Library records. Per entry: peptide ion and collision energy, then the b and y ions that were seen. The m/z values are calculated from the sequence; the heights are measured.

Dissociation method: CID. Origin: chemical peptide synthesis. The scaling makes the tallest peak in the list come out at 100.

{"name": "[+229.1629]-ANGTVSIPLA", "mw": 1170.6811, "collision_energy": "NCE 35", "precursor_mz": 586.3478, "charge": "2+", "mz": [203.1390, 300.1918, 301.2073, 415.2502, 472.2717, 500.3079, 573.3194, 672.3878, 700.4240, 759.4199, 871.4883, 872.5039], "relInt": [1.0, 50.0, 7.0, 2.0, 3.0, 2.0, 1.0, 3.0, 1.0, 2.0, 5.0, 100.0], "annotation": ["y2", "y3", "b1", "b2", "b3", "y5", "b4", "b5", "y7", "b6", "y9", "b7"]}

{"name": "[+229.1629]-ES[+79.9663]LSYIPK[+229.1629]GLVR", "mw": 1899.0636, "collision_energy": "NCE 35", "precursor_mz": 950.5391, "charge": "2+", "mz": [359.2128, 387.2714, 444.2929, 506.3474, 526.2112, 631.3951, 639.2952, 687.9371, 726.3273, 771.4363, 801.5508, 813.9490, 863.4833, 889.3906, 898.6036, 1002.4747, 1011.6876, 1174.7510, 1261.7830, 1374.8671, 1456.7853, 1513.8068, 1541.8654, 1626.8909, 1725.9592], "relInt": [11.0, 1.0, 7.0, 1.0, 5.0, 1.0, 4.0, 5.0, 3.0, 4.0, 3.0, 2.0, 4.0, 6.0, 100.0, 41.0, 26.0, 23.0, 25.0, 26.0, 3.0, 1.0, 5.0, 1.0, 5.0], "annotation": ["b1", "y3", "y4", "y7^2", "b2", "y9^2", "b3", "y10^2", "b4", "y11^2", "y5", "b10^2", "b11^2", "b5", "y6", "b6", "y7", "y8", "y9", "y10", "b8", "b9", "y11", "b10", "b11"]}

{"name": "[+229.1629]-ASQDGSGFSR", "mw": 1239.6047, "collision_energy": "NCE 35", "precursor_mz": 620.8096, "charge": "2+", "mz": [175.1190, 262.1510, 301.2073, 388.2393, 409.2194, 427.1936, 466.2408, 516.2979, 553.2729, 610.2944, 631.3249, 688.3463, 725.3213, 775.3784, 832.3998, 853.3799, 940.4119, 979.4683, 1066.5002], "relInt": [1.0, 1.0, 9.0, 5.0, 1.0, 1.0, 2.0, 10.0, 2.0, 100.0, 78.0, 4.0, 6.0, 7.0, 9.0, 3.0, 15.0, 11.0, 11.0], "annotation": ["y1", "y2", "b1", "b2", "y3", "y8^2", "y4", "b3", "y5", "y6", "b4", "b5", "y7", "b6", "b7", "y8", "y9", "b8", "b9"]}

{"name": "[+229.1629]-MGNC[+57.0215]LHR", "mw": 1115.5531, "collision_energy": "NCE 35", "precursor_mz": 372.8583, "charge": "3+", "mz": [156.5926, 175.1190, 213.1346, 293.1499, 312.1779, 350.1714, 361.2107, 378.6821, 418.2321, 425.2619, 471.7280, 532.2751, 585.2926, 692.3057, 805.3898], "relInt": [7.0, 25.0, 6.0, 24.0, 100.0, 10.0, 42.0, 2.0, 20.0, 57.0, 24.0, 38.0, 9.0, 27.0, 8.0], "annotation": ["y2^2", "y1", "y3^2", "y4^2", "y2", "y5^2", "b1", "y6^2", "b2", "y3", "b6^2", "b3", "y4", "b4", "b5"]}

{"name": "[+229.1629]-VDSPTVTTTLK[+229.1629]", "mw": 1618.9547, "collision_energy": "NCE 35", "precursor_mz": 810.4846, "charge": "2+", "mz": [329.2386, 376.2757, 444.2656, 489.3598, 531.2976, 590.4075, 628.3503, 691.4551, 729.3980, 792.5028, 828.4664, 891.5712, 929.5141, 992.6190, 1030.5618, 1089.6716, 1131.6095, 1176.7037, 1244.6936, 1291.7307], "relInt": [13.0, 23.0, 100.0, 12.0, 30.0, 12.0, 1.0, 14.0, 9.0, 33.0, 12.0, 8.0, 7.0, 4.0, 3.0, 43.0, 5.0, 79.0, 10.0, 24.0], "annotation": ["b1", "y1", "b2", "y2", "b3", "y3", "b4", "y4", "b5", "y5", "b6", "y6", "b7", "y7", "b8", "y8", "b9", "y9", "b10", "y10"]}

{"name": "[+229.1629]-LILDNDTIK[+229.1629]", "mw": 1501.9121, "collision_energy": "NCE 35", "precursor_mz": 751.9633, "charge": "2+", "mz": [343.2543, 376.2757, 456.3383, 489.3598, 569.4224, 590.4075, 684.4493, 705.4344, 798.4922, 819.4774, 913.5192, 934.5043, 1014.5669, 1047.5884, 1127.6510, 1160.6724], "relInt": [46.0, 39.0, 51.0, 12.0, 24.0, 88.0, 100.0, 10.0, 8.0, 83.0, 67.0, 29.0, 11.0, 42.0, 18.0, 34.0], "annotation": ["b1", "y1", "b2", "y2", "b3", "y3", "b4", "y4", "b5", "y5", "b6", "y6", "b7", "y7", "b8", "y8"]}